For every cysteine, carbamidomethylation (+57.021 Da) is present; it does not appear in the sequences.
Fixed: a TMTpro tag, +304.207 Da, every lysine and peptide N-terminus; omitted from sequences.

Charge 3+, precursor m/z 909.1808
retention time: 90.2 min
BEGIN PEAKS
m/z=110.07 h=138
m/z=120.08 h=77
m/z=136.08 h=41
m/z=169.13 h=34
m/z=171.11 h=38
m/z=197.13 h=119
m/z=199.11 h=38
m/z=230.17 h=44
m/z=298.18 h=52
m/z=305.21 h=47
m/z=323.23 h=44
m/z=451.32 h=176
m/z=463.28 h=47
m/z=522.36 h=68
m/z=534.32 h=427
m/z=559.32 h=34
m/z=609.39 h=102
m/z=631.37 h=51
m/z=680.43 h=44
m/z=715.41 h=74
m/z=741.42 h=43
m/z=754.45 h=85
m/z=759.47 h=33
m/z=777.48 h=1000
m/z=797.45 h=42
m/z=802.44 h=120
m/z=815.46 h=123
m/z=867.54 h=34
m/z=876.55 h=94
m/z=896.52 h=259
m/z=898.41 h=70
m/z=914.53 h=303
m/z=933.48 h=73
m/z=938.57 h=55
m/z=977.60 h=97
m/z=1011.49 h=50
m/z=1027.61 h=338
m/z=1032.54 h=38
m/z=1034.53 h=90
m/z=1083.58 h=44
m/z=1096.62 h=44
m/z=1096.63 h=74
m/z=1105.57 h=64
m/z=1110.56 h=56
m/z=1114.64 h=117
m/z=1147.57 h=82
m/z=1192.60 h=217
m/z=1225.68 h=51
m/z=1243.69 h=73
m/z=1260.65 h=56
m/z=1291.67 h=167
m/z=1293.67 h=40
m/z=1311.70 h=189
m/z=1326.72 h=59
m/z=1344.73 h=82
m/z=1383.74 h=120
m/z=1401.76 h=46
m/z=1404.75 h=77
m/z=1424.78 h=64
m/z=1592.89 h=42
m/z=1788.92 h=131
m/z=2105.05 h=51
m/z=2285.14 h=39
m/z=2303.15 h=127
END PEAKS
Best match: SAAPPSVLSETGFSLTVPASAK
Match confidence: high, 99%
PTMs: only the fixed ones | Chemical formula: C110[13C]14H203N25[15N]4O38 | Monoisotopic mass: 2724.5195 Da | Matched intensity: 62% | Bonds covered: 17 of 21 | Protein match: Reticulon-3 (Rtn3, Q6RJR6) | Position in protein: 539-560 | Precursor neutral mass: 2724.521 Da | Cleavage: one end was not made by the enzyme | Order not shown by the fragments: S1-A2, P5-S6, F13-L15
Annotation: 451.32 = y1 | 522.36 = y2 | 609.39 = y3 | 680.43 = y4 | 777.48 = y5 | 876.55 = y6 | 977.60 = y7 | 1096.62 = y19²⁺ | 463.28 = b2 | 534.32 = b3 | 631.37 = b4 | 815.46 = b6 | 914.53 = b7 | 1027.61 = b8 | 1114.64 = b9 | 1243.69 = b10 | 1344.73 = b11 | 1401.76 = b12 | 759.47 = y5-H2O | 797.45 = b6-H2O | 896.52 = b7-H2O | 1096.63 = b9-H2O | 1225.68 = b10-H2O | 1326.72 = b11-H2O | 1383.74 = b12-H2O | 169.13 = VP-CO internal | 197.13 = VP internal | 298.18 = TVP internal | 120.08 = imm. F | 305.21 = intact tag

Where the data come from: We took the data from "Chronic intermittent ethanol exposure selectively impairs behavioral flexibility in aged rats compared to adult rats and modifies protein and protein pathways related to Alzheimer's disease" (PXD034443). organism=Rattus norvegicus. Conditions of this sample: material: hippocampus; time: young adult (8 weeks old at start); tmt mix: ethanol gavage and water gavage rats; fraction: 10. Digestion protease: trypsin. Spectrometer: Q Exactive HF.